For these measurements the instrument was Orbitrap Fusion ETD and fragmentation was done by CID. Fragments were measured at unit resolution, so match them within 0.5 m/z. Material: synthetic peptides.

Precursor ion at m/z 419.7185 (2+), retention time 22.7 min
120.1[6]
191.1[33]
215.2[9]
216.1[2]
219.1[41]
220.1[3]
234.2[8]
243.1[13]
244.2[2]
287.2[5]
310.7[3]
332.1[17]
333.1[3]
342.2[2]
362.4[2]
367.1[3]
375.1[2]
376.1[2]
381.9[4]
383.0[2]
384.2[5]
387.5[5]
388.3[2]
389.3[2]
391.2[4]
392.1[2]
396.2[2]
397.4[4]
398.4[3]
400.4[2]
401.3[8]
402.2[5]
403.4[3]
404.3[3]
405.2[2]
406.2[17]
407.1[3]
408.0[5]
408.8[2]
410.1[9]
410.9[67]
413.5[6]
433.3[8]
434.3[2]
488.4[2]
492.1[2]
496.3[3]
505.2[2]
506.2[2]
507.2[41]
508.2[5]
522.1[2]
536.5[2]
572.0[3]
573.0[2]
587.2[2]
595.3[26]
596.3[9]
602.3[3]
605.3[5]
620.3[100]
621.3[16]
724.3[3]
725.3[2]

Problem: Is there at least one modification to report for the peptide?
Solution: The answer is no.

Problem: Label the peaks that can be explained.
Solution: y2 at 234.2 | y4 at 406.2 | y5 at 507.2 | y6 at 620.3 | y6 2+ at 310.7 | y7 2+ at 384.2 | b2 at 219.1 | b3 at 332.1 | b4 at 433.3 | b6 at 605.3 | y6-H2O at 602.3 | b6-H2O at 587.2 | a2 at 191.1 | precursor-H2O 2+ at 410.9 | Imm-F at 120.1 | y4 M+1 at 407.1 | b4 M+1 at 434.3 | y5 M+1 at 508.2 | y6 M+1 at 621.3

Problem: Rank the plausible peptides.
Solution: AFLTGDSK
How sure: 0.99
Other candidates: none close